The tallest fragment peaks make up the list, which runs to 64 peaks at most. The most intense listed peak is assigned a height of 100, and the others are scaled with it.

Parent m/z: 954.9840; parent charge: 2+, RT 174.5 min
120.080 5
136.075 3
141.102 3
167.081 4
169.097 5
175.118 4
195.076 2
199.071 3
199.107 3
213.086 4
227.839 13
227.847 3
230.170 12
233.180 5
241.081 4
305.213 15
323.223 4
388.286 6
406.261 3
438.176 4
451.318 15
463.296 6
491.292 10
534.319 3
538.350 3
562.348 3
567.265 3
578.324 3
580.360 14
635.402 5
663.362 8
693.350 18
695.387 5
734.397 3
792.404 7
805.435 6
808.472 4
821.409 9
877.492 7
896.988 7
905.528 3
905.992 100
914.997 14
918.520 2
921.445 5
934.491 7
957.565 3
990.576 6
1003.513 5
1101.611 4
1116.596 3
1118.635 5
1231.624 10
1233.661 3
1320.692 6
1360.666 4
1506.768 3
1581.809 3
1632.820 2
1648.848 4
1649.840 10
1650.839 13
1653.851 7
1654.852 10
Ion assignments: 305.213 = tag ion; 451.318 = y1; 463.296 = a1; 491.292 = b1; 562.348 = y2-H2O; 578.324 = b2; 580.360 = y2; 693.350 = b3; 695.387 = y3; 808.472 = y4; 821.409 = b4; 877.492 = y5-H3PO4; 905.992 = precursor-H3PO4^2; 934.491 = b5; 990.576 = y6-H3PO4; 1003.513 = b6-H3PO4; 1116.596 = b7-H3PO4; 1118.635 = y7-H3PO4; 1231.624 = b8-H3PO4; 1233.661 = y8-H3PO4; 1320.692 = y9-H3PO4; 1360.666 = b9-H3PO4
ID: [TMTpro]-WSDQLS[Phospho]LDEK[TMTpro]
Match confidence: confident
Modifications: a TMTpro tag on the N-terminus, phosphorylation on S6 and a TMTpro tag on K10
Mass error: +0.4 ppm
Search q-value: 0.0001
Species: Homo sapiens
Observed mass: 1907.953 Da
Stretches of unproven order: none

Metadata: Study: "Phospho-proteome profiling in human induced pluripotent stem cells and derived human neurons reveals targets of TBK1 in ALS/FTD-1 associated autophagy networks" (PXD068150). This one is from Homo sapiens. Conditions of this sample: method: TMTpro 18-plex, Orbitrap HCD MS2. Digestion of the proteins employed trypsin. These are HCD spectra.